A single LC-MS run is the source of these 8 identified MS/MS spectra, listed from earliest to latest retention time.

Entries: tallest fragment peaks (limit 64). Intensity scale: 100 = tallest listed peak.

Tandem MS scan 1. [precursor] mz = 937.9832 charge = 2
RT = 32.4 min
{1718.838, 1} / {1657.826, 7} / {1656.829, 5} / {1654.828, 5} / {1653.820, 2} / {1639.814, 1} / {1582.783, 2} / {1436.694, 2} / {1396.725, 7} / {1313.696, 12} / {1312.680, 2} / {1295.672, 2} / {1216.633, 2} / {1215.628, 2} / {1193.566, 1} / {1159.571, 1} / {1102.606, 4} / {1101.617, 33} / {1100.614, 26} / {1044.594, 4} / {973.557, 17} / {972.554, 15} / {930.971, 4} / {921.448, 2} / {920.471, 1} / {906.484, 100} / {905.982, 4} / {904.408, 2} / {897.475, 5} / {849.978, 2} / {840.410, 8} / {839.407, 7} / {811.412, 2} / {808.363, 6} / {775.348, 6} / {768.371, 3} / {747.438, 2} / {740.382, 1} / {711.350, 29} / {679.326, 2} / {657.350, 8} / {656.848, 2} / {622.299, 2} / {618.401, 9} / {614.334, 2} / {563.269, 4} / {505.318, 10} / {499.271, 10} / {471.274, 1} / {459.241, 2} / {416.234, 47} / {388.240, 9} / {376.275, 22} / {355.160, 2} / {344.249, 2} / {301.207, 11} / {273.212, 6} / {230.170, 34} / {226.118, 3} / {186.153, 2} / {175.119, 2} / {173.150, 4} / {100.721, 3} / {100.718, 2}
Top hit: [+229.1629]-ADM[+15.9949]PN[+0.9840]GAPQELEK[+229.1629]
Match probability: 99%
Peak identities:
{1718.838, 1} ? / {1657.826, 7} ? / {1656.829, 5} ? / {1654.828, 5} ? / {1653.820, 2} ? / {1639.814, 1} ? / {1582.783, 2} ? / {1436.694, 2} ? / {1396.725, 7} ? / {1313.696, 12} ? / {1312.680, 2} y10 / {1295.672, 2} y10-NH3 / {1216.633, 2} y9 isotope / {1215.628, 2} y9 / {1193.566, 1} b10-CH4SO / {1159.571, 1} ? / {1102.606, 4} ? / {1101.617, 33} y8 isotope / {1100.614, 26} y8 / {1044.594, 4} ? / {973.557, 17} y6 isotope / {972.554, 15} y6 / {930.971, 4} ? / {921.448, 2} ? / {920.471, 1} ? / {906.484, 100} ? / {905.982, 4} parent-CH4SO++ / {904.408, 2} ? / {897.475, 5} ? / {849.978, 2} ? / {840.410, 8} ? / {839.407, 7} b7-CH4SO / {811.412, 2} ? / {808.363, 6} ? / {775.348, 6} b5 / {768.371, 3} b6-CH4SO / {747.438, 2} y4 / {740.382, 1} ? / {711.350, 29} b5-CH4SO / {679.326, 2} ? / {657.350, 8} ? / {656.848, 2} y10++ / {622.299, 2} ? / {618.401, 9} y3 / {614.334, 2} ? / {563.269, 4} b3 / {505.318, 10} y2 / {499.271, 10} b3-CH4SO / {471.274, 1} ? / {459.241, 2} ? / {416.234, 47} b2 / {388.240, 9} a2 / {376.275, 22} y1 / {355.160, 2} int PQE / {344.249, 2} ? / {301.207, 11} b1 / {273.212, 6} a1 / {230.170, 34} tag ion / {226.118, 3} int GAP / {186.153, 2} ? / {175.119, 2} ? / {173.150, 4} ? / {100.721, 3} ? / {100.718, 2} ?

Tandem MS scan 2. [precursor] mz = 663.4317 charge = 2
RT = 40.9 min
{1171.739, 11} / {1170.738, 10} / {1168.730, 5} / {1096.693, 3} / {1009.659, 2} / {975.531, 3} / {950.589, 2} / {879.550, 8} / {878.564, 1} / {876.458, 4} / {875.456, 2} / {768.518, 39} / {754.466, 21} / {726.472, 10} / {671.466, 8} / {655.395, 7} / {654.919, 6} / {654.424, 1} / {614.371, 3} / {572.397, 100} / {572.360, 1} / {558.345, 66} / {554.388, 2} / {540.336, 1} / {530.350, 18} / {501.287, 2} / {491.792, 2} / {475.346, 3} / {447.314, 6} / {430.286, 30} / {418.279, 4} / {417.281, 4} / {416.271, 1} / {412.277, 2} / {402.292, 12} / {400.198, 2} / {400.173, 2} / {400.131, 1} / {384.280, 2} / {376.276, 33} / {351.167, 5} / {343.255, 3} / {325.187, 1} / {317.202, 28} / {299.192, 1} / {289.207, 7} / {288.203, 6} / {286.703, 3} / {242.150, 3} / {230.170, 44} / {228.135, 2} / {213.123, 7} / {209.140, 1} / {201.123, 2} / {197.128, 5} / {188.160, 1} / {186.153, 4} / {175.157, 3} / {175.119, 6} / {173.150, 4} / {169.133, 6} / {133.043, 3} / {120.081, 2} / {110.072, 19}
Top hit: [+229.1629]-SLQPVPVK[+229.1629]
Match probability: 99%
Peak identities:
{1171.739, 11} ? / {1170.738, 10} ? / {1168.730, 5} ? / {1096.693, 3} ? / {1009.659, 2} y7 / {975.531, 3} ? / {950.589, 2} b7 / {879.550, 8} y6-NH3 / {878.564, 1} ? / {876.458, 4} ? / {875.456, 2} ? / {768.518, 39} y5 / {754.466, 21} b5 / {726.472, 10} a5 / {671.466, 8} y4 / {655.395, 7} b4 / {654.919, 6} parent-NH3++ / {654.424, 1} parent-H2O++ / {614.371, 3} ? / {572.397, 100} y3 / {572.360, 1} ? / {558.345, 66} b3 / {554.388, 2} y3-H2O / {540.336, 1} b3-H2O / {530.350, 18} a3 / {501.287, 2} ? / {491.792, 2} ? / {475.346, 3} y2 / {447.314, 6} ? / {430.286, 30} b2 / {418.279, 4} ? / {417.281, 4} ? / {416.271, 1} ? / {412.277, 2} b2-H2O / {402.292, 12} a2 / {400.198, 2} ? / {400.173, 2} ? / {400.131, 1} ? / {384.280, 2} ? / {376.276, 33} y1 / {351.167, 5} ? / {343.255, 3} ? / {325.187, 1} int QPV / {317.202, 28} b1 / {299.192, 1} ? / {289.207, 7} a1 / {288.203, 6} ? / {286.703, 3} ? / {242.150, 3} int LQ / {230.170, 44} tag ion / {228.135, 2} ? / {213.123, 7} ? / {209.140, 1} ? / {201.123, 2} ? / {197.128, 5} int PV / {188.160, 1} ? / {186.153, 4} ? / {175.157, 3} ? / {175.119, 6} ? / {173.150, 4} ? / {169.133, 6} int PV-CO / {133.043, 3} ? / {120.081, 2} ? / {110.072, 19} ?

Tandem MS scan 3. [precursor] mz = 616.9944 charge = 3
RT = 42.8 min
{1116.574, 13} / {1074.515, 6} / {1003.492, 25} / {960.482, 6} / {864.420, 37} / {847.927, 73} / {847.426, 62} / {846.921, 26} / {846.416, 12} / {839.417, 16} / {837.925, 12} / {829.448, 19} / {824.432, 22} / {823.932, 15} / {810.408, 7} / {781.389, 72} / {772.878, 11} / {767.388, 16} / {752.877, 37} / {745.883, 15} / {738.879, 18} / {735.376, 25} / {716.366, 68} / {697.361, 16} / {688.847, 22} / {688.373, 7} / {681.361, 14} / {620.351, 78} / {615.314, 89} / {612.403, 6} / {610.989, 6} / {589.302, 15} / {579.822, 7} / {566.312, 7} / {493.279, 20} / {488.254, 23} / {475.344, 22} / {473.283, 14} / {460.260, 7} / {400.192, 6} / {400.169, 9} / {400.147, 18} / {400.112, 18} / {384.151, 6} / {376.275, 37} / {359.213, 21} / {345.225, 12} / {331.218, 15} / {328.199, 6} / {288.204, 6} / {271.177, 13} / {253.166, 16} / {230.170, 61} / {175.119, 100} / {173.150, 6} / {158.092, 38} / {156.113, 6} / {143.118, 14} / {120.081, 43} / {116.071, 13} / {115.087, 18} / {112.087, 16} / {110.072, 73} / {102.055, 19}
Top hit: [+229.1629]-EEEVIREDFQGLR
Match probability: 99%
Peak identities:
{1116.574, 13} y9-NH3 / {1074.515, 6} ? / {1003.492, 25} y8-NH3 / {960.482, 6} ? / {864.420, 37} y7 / {847.927, 73} ? / {847.426, 62} ? / {846.921, 26} ? / {846.416, 12} y7-H2O / {839.417, 16} ? / {837.925, 12} b12++ / {829.448, 19} b5 / {824.432, 22} ? / {823.932, 15} ? / {810.408, 7} ? / {781.389, 72} b11++ / {772.878, 11} b11-NH3++ / {767.388, 16} ? / {752.877, 37} b10++ / {745.883, 15} y12++ / {738.879, 18} ? / {735.376, 25} y6 / {716.366, 68} b4 / {697.361, 16} ? / {688.847, 22} b9++ / {688.373, 7} a4 / {681.361, 14} y11++ / {620.351, 78} y5 / {615.314, 89} b8++ / {612.403, 6} ? / {610.989, 6} parent-H2O+++ / {589.302, 15} a3 / {579.822, 7} ? / {566.312, 7} ? / {493.279, 20} b6++ / {488.254, 23} b2 / {475.344, 22} ? / {473.283, 14} y4 / {460.260, 7} a2 / {400.192, 6} ? / {400.169, 9} ? / {400.147, 18} ? / {400.112, 18} ? / {384.151, 6} ? / {376.275, 37} ? / {359.213, 21} b1 / {345.225, 12} y3 / {331.218, 15} a1 / {328.199, 6} y3-NH3 / {288.204, 6} y2 / {271.177, 13} y2-NH3 / {253.166, 16} ? / {230.170, 61} tag ion / {175.119, 100} y1 / {173.150, 6} ? / {158.092, 38} y1-NH3 / {156.113, 6} ? / {143.118, 14} ? / {120.081, 43} immonium F / {116.071, 13} ? / {115.087, 18} ? / {112.087, 16} immonium R-NH3 / {110.072, 73} ? / {102.055, 19} immonium E

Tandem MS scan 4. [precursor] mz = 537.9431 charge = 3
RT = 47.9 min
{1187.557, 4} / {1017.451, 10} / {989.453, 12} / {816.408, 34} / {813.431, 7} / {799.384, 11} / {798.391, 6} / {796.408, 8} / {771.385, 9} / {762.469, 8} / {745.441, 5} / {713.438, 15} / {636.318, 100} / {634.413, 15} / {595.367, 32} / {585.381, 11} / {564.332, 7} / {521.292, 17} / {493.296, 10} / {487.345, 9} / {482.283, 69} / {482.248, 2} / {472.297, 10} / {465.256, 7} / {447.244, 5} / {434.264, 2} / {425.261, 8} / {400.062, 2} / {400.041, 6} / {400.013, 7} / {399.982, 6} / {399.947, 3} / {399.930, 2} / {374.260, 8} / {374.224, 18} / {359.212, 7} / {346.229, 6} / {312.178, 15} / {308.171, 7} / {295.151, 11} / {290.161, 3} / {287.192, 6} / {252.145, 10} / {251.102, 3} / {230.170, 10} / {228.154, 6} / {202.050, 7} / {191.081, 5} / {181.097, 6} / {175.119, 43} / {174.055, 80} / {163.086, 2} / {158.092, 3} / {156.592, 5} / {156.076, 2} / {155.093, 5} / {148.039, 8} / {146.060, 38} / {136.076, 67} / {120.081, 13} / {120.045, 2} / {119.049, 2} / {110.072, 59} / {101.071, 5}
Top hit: [+229.1629]-GSFDYW[+31.9898]IGLHR
Match probability: 90%
Peak identities:
{1187.557, 4} b8 / {1017.451, 10} b6 / {989.453, 12} a6 / {816.408, 34} ? / {813.431, 7} y6 / {799.384, 11} b5 / {798.391, 6} ? / {796.408, 8} y6-NH3 / {771.385, 9} a5 / {762.469, 8} ? / {745.441, 5} ? / {713.438, 15} ? / {636.318, 100} b4 / {634.413, 15} ? / {595.367, 32} y5 / {585.381, 11} ? / {564.332, 7} ? / {521.292, 17} b3 / {493.296, 10} a3 / {487.345, 9} ? / {482.283, 69} y4 / {482.248, 2} ? / {472.297, 10} ? / {465.256, 7} y4-NH3 / {447.244, 5} ? / {434.264, 2} ? / {425.261, 8} y3 / {400.062, 2} ? / {400.041, 6} ? / {400.013, 7} ? / {399.982, 6} ? / {399.947, 3} ? / {399.930, 2} ? / {374.260, 8} ? / {374.224, 18} b2 / {359.212, 7} ? / {346.229, 6} a2 / {312.178, 15} y2 / {308.171, 7} int GLH / {295.151, 11} y2-NH3 / {290.161, 3} ? / {287.192, 6} b1 / {252.145, 10} ? / {251.102, 3} ? / {230.170, 10} tag ion / {228.154, 6} ? / {202.050, 7} ? / {191.081, 5} ? / {181.097, 6} ? / {175.119, 43} y1 / {174.055, 80} ? / {163.086, 2} ? / {158.092, 3} y1-NH3 / {156.592, 5} y2++ / {156.076, 2} ? / {155.093, 5} ? / {148.039, 8} ? / {146.060, 38} ? / {136.076, 67} immonium Y / {120.081, 13} immonium F / {120.045, 2} ? / {119.049, 2} ? / {110.072, 59} immonium H / {101.071, 5} ?

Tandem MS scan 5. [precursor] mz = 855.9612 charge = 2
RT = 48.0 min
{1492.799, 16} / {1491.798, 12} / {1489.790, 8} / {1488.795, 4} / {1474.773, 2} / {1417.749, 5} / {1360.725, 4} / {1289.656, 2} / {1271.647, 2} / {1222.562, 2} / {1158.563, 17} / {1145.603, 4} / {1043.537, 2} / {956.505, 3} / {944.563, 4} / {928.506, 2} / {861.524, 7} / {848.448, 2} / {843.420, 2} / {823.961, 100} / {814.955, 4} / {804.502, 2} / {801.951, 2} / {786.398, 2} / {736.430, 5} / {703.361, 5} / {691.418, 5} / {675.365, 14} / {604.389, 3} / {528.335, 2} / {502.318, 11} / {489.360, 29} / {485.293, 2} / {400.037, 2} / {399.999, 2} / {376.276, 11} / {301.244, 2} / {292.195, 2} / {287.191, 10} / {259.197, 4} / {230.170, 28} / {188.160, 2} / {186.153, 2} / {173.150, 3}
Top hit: [+229.1629]-GPTW[+31.9898]M[+15.9949]GLSDLK[+229.1629]
Match probability: 90%
Peak identities:
{1492.799, 16} ? / {1491.798, 12} ? / {1489.790, 8} ? / {1488.795, 4} ? / {1474.773, 2} ? / {1417.749, 5} ? / {1360.725, 4} y10-CH4SO / {1289.656, 2} ? / {1271.647, 2} b10-CH4SO / {1222.562, 2} b9 / {1158.563, 17} b9-CH4SO / {1145.603, 4} ? / {1043.537, 2} b8-CH4SO / {956.505, 3} b7-CH4SO / {944.563, 4} y7-CH4SO / {928.506, 2} ? / {861.524, 7} y6 / {848.448, 2} ? / {843.420, 2} b6-CH4SO / {823.961, 100} parent-CH4SO++ / {814.955, 4} ? / {804.502, 2} y5 / {801.951, 2} ? / {786.398, 2} b5-CH4SO / {736.430, 5} ? / {703.361, 5} b4 / {691.418, 5} y4 / {675.365, 14} a4 / {604.389, 3} y3 / {528.335, 2} ? / {502.318, 11} ? / {489.360, 29} y2 / {485.293, 2} b3 / {400.037, 2} ? / {399.999, 2} ? / {376.276, 11} y1 / {301.244, 2} ? / {292.195, 2} ? / {287.191, 10} b1 / {259.197, 4} a1 / {230.170, 28} tag ion / {188.160, 2} ? / {186.153, 2} ? / {173.150, 3} ?

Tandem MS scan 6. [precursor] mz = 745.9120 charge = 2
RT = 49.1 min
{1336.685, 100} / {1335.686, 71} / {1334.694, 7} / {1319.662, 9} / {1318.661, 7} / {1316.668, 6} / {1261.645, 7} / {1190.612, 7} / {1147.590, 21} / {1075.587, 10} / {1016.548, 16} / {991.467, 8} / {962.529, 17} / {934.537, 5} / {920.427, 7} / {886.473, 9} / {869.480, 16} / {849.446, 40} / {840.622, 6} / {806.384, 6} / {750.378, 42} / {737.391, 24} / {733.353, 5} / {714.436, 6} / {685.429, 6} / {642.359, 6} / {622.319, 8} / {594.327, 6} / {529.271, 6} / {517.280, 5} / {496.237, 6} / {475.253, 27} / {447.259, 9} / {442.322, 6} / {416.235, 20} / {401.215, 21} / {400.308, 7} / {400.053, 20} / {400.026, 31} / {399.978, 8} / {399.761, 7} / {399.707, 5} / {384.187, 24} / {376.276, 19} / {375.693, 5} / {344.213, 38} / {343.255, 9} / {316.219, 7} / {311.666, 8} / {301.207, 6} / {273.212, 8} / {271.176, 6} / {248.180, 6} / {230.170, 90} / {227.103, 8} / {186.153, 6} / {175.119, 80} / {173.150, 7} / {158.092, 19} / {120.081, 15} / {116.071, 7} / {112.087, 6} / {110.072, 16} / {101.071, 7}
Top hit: [+229.1629]-ADTAW[+31.9898]NAVLLR
Match probability: 90%
Peak identities:
{1336.685, 100} ? / {1335.686, 71} ? / {1334.694, 7} ? / {1319.662, 9} ? / {1318.661, 7} ? / {1316.668, 6} ? / {1261.645, 7} ? / {1190.612, 7} y10 / {1147.590, 21} ? / {1075.587, 10} y9 / {1016.548, 16} ? / {991.467, 8} b7 / {962.529, 17} ? / {934.537, 5} ? / {920.427, 7} b6 / {886.473, 9} y7-NH3 / {869.480, 16} ? / {849.446, 40} ? / {840.622, 6} ? / {806.384, 6} b5 / {750.378, 42} ? / {737.391, 24} parent-NH3++ / {733.353, 5} ? / {714.436, 6} ? / {685.429, 6} y6 / {642.359, 6} ? / {622.319, 8} ? / {594.327, 6} ? / {529.271, 6} ? / {517.280, 5} b3 / {496.237, 6} ? / {475.253, 27} ? / {447.259, 9} ? / {442.322, 6} ? / {416.235, 20} b2 / {401.215, 21} ? / {400.308, 7} ? / {400.053, 20} ? / {400.026, 31} ? / {399.978, 8} ? / {399.761, 7} ? / {399.707, 5} ? / {384.187, 24} ? / {376.276, 19} ? / {375.693, 5} ? / {344.213, 38} ? / {343.255, 9} ? / {316.219, 7} ? / {311.666, 8} ? / {301.207, 6} b1 / {273.212, 8} a1 / {271.176, 6} y2-NH3 / {248.180, 6} ? / {230.170, 90} tag ion / {227.103, 8} ? / {186.153, 6} ? / {175.119, 80} y1 / {173.150, 7} ? / {158.092, 19} y1-NH3 / {120.081, 15} ? / {116.071, 7} ? / {112.087, 6} immonium R-NH3 / {110.072, 16} ? / {101.071, 7} ?

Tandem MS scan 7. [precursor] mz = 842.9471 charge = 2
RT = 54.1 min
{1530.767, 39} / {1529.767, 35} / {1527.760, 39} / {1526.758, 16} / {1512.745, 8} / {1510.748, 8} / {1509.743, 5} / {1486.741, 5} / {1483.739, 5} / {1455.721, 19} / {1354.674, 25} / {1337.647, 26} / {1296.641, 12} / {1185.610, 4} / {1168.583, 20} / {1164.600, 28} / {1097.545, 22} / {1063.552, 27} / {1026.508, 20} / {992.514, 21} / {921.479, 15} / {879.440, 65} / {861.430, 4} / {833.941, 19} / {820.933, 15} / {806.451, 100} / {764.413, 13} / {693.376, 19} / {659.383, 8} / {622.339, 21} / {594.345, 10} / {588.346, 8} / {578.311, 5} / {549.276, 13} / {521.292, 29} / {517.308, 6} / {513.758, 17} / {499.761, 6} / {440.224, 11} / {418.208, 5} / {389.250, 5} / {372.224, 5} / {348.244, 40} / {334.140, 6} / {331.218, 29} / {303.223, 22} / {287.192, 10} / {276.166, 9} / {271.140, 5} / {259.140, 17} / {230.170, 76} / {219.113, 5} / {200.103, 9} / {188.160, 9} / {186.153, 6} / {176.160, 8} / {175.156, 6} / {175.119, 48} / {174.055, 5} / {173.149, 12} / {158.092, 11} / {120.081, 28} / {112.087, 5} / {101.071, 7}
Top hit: [+229.1629]-TW[+3.9949]TAADFAAQITR
Match probability: 90%
Peak identities:
{1530.767, 39} ? / {1529.767, 35} ? / {1527.760, 39} ? / {1526.758, 16} ? / {1512.745, 8} ? / {1510.748, 8} ? / {1509.743, 5} ? / {1486.741, 5} ? / {1483.739, 5} ? / {1455.721, 19} ? / {1354.674, 25} y12 / {1337.647, 26} y12-NH3 / {1296.641, 12} b10 / {1185.610, 4} ? / {1168.583, 20} b9 / {1164.600, 28} y11 / {1097.545, 22} b8 / {1063.552, 27} y10 / {1026.508, 20} b7 / {992.514, 21} y9 / {921.479, 15} y8 / {879.440, 65} b6 / {861.430, 4} b6-H2O / {833.941, 19} parent-H2O++ / {820.933, 15} ? / {806.451, 100} y7 / {764.413, 13} b5 / {693.376, 19} b4 / {659.383, 8} y6 / {622.339, 21} b3 / {594.345, 10} a3 / {588.346, 8} y5 / {578.311, 5} ? / {549.276, 13} ? / {521.292, 29} b2 / {517.308, 6} y4 / {513.758, 17} ? / {499.761, 6} ? / {440.224, 11} ? / {418.208, 5} int FAAQ / {389.250, 5} y3 / {372.224, 5} y3-NH3 / {348.244, 40} ? / {334.140, 6} int ADF / {331.218, 29} b1 / {303.223, 22} a1 / {287.192, 10} ? / {276.166, 9} y2 / {271.140, 5} int AAQ / {259.140, 17} y2-NH3 / {230.170, 76} tag ion / {219.113, 5} int FA / {200.103, 9} int AQ / {188.160, 9} ? / {186.153, 6} ? / {176.160, 8} ? / {175.156, 6} ? / {175.119, 48} y1 / {174.055, 5} ? / {173.149, 12} ? / {158.092, 11} y1-NH3 / {120.081, 28} immonium F / {112.087, 5} immonium R-NH3 / {101.071, 7} immonium Q

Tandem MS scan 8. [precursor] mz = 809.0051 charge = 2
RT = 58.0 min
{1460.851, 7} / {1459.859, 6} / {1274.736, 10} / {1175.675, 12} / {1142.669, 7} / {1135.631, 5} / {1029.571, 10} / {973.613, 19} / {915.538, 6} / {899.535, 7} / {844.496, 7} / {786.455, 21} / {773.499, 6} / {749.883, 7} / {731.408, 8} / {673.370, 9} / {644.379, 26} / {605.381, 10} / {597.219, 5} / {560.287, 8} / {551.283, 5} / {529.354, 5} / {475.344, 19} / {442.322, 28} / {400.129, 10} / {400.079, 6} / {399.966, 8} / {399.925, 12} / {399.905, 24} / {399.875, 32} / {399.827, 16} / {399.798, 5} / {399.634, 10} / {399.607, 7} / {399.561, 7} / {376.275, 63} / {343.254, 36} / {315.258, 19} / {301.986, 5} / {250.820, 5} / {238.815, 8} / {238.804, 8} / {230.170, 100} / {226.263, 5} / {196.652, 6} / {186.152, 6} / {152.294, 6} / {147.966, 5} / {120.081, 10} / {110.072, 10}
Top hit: [+229.1629]-LVSDSLANIVK[+229.1629]
Match probability: 99%
Peak identities:
{1460.851, 7} ? / {1459.859, 6} ? / {1274.736, 10} y10 / {1175.675, 12} y9 / {1142.669, 7} b9 / {1135.631, 5} ? / {1029.571, 10} b8 / {973.613, 19} y7 / {915.538, 6} b7 / {899.535, 7} ? / {844.496, 7} b6 / {786.455, 21} ? / {773.499, 6} y5 / {749.883, 7} ? / {731.408, 8} b5 / {673.370, 9} ? / {644.379, 26} b4 / {605.381, 10} ? / {597.219, 5} ? / {560.287, 8} ? / {551.283, 5} ? / {529.354, 5} b3 / {475.344, 19} y2 / {442.322, 28} b2 / {400.129, 10} ? / {400.079, 6} ? / {399.966, 8} ? / {399.925, 12} ? / {399.905, 24} ? / {399.875, 32} ? / {399.827, 16} ? / {399.798, 5} ? / {399.634, 10} ? / {399.607, 7} ? / {399.561, 7} ? / {376.275, 63} y1 / {343.254, 36} b1 / {315.258, 19} a1 / {301.986, 5} ? / {250.820, 5} ? / {238.815, 8} ? / {238.804, 8} ? / {230.170, 100} tag ion / {226.263, 5} ? / {196.652, 6} ? / {186.152, 6} ? / {152.294, 6} ? / {147.966, 5} ? / {120.081, 10} ? / {110.072, 10} ?

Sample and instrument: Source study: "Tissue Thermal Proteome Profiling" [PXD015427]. Species: Rattus norvegicus. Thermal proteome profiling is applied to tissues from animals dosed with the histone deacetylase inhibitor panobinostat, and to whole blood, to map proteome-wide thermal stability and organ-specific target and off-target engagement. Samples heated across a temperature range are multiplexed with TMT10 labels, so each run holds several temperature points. The protease used was trypsin. Tandem mass spectra were obtained on Q Exactive by means of HCD fragmentation.